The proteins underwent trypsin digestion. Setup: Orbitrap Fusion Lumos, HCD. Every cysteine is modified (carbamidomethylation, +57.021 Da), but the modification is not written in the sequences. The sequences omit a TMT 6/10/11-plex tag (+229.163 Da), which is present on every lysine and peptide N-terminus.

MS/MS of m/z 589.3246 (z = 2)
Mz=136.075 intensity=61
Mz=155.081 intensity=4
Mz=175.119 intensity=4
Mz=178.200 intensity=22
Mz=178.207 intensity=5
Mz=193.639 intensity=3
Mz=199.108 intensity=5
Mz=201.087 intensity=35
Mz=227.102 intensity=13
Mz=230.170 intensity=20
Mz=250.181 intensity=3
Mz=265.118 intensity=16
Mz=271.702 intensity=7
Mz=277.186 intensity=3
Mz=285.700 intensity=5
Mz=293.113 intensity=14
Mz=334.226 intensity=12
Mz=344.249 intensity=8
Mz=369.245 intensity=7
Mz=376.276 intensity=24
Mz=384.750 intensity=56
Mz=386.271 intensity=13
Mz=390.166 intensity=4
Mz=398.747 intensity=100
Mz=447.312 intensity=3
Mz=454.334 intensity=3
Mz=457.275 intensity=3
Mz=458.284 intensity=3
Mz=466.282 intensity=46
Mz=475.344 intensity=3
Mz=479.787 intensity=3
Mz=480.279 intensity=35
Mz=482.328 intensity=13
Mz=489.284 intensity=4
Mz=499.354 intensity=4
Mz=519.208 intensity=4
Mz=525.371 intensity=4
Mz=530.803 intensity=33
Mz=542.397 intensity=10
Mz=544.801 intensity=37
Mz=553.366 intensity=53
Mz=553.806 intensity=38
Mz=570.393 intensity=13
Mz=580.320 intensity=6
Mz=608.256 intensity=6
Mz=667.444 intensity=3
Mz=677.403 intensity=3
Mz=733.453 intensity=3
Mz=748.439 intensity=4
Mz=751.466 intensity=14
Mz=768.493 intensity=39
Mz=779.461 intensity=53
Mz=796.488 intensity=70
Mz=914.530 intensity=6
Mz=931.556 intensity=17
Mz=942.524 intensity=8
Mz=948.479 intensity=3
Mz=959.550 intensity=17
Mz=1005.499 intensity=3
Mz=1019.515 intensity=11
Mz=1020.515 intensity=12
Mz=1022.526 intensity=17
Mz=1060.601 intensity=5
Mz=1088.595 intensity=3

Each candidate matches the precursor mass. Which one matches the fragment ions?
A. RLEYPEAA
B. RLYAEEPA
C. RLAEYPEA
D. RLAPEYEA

Result: D, RLAPEYEA.

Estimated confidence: 99%
Ions assigned:
- Y immonium, 136.075
- int PE-CO, 199.108
- y2-H2O, 201.087
- int PE, 227.102
- intact tag, 230.170
- int EY-CO, 265.118
- int EY, 293.113
- b4^2, 334.226
- b1, 386.271
- int PEY, 390.166
- b5^2, 398.747
- b6^2, 480.279
- b2-NH3, 482.328
- b2, 499.354
- int PEYE, 519.208
- a3, 542.397
- b7^2, 544.801
- b3-NH3, 553.366
- b3, 570.393
- prec-H2O^2, 580.320
- y5, 608.256
- b4, 667.444
- a5, 768.493
- b5-NH3, 779.461
- b5, 796.488
- a6, 931.556
- b6-NH3, 942.524
- b6, 959.550
- a7, 1060.601
- b7, 1088.595